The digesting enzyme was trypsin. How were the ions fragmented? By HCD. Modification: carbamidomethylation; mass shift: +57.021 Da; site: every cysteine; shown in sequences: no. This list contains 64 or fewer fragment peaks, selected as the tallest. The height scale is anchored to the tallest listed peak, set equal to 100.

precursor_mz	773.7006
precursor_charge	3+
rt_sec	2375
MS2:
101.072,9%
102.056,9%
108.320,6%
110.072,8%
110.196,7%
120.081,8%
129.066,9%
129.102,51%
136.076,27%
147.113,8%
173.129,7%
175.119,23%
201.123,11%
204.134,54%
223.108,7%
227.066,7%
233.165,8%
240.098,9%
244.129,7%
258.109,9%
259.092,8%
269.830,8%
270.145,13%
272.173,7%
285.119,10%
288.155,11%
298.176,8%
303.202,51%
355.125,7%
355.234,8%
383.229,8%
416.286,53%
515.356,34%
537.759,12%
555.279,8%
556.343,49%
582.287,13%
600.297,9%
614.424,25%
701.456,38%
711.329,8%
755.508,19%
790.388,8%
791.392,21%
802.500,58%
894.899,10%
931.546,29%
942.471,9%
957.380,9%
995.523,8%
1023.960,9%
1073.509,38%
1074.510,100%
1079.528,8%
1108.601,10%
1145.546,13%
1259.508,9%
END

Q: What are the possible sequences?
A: AGSSPSLEQDDGDEETSVVIVGK
Reliability: very high
Alternatives: none close

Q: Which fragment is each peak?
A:
a2: 101.072
Imm-E: 102.056
b2: 129.066
y1-H2O: 129.102
y1: 147.113
int SL-CO: 173.129
int SL: 201.123
y2: 204.134
int EQ-H2O: 240.098
int EQ: 258.109
int EE: 259.092
int TSV-H2O: 270.145
b4-H2O: 285.119
int TSV: 288.155
int PSL: 298.176
y3: 303.202
y4: 416.286
y5: 515.356
int PSLEQ: 555.279
b7-H2O: 582.287
b7: 600.297
y6: 614.424
y7: 701.456
b8-H2O: 711.329
y8: 802.500
y9: 931.546
b13: 1259.508

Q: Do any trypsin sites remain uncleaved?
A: No site was missed.

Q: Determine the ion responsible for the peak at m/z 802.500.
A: The m/z 802.500 peak is y8, meaning the last 8 residues (TSVVIVGK), charge 1+.